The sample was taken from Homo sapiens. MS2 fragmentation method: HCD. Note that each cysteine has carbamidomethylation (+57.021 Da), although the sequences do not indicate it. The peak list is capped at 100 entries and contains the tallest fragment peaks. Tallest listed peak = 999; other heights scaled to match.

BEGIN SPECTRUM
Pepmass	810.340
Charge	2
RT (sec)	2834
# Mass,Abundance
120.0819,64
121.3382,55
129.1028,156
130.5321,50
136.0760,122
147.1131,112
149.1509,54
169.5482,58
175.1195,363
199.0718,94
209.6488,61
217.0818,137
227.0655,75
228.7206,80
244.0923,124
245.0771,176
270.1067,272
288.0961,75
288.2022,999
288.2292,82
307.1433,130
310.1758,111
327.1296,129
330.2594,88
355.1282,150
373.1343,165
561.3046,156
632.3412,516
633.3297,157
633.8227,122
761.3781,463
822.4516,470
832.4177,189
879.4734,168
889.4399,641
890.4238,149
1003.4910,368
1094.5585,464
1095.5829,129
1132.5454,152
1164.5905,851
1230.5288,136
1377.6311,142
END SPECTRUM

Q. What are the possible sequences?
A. DEQDENGAEASADLR
Match probability: 0.99

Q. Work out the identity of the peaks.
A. y2 (288.2022); y9 (889.4399); y6 (632.3412); y7 (761.3781); y10 (1003.4910); y1 (175.1195); y8 (832.4177); b2 (245.0771); b3 (373.1343); y5 (561.3046); y11 (1132.5454); b3-H2O (355.1282); a2 (217.0818); y12-NH3 (1230.5288); int. QD (244.0923); b2-H2O (227.0655)

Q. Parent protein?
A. Moesin (MSN, P26038), residues 481 to 495.

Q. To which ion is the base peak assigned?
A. Peak m/z 288.2022 -> y2: the last 2 residues (LR), charge 1+.

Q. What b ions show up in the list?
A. b2 and b3.